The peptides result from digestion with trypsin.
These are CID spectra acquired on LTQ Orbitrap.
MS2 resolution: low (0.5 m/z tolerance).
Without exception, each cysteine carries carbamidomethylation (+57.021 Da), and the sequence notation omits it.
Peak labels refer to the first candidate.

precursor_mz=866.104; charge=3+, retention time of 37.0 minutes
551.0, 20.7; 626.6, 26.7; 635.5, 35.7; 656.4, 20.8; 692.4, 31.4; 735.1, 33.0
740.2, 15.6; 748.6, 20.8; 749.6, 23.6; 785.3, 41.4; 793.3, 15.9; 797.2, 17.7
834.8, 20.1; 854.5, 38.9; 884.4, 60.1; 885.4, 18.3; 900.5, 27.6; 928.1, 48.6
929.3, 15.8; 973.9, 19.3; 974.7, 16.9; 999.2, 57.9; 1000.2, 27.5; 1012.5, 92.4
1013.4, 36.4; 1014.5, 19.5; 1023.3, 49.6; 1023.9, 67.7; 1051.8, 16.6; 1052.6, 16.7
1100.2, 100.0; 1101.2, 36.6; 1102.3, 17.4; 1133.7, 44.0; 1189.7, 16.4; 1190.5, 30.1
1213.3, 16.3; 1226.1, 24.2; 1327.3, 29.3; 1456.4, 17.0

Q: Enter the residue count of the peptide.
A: Peptide length = 23 residues.

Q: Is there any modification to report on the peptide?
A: Modifications to report: none.

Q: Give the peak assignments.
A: 551.0 [y5], 797.2 [y7 +MD], 928.1 [y8 +M], 999.2 [y9 +A], 1100.2 [y10 +T], 1213.3 [y11 +L], 1327.3 [y12 +N], 1456.4 [y13 +E], 785.3 [b7], 884.4 [b8 +V], 1012.5 [b9 +Q], 635.5 [b11 2+ +KE], 692.4 [b12 2+ +N], 748.6 [b13 2+ +L], 834.8 [b15 2+ +TA], 900.5 [b16 2+ +M], 1023.9 [b18 2+ +MD], 1051.8 [b19 2+ +G], 1133.7 [b20 2+ +Y], 1190.5 [b21 2+ +I], 626.6 [b11-NH3 2+ or b11-H2O 2+], 740.2 [b13-NH3 2+ or b13-H2O 2+], 885.4 [b8 13C], 929.3 [y8 13C], 1000.2 [y9 13C], 1013.4 [b9 13C], 1101.2 [y10 13C]

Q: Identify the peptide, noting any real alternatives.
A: ALGREEEVQKENLTAMMDGYIAK
Conf.: firm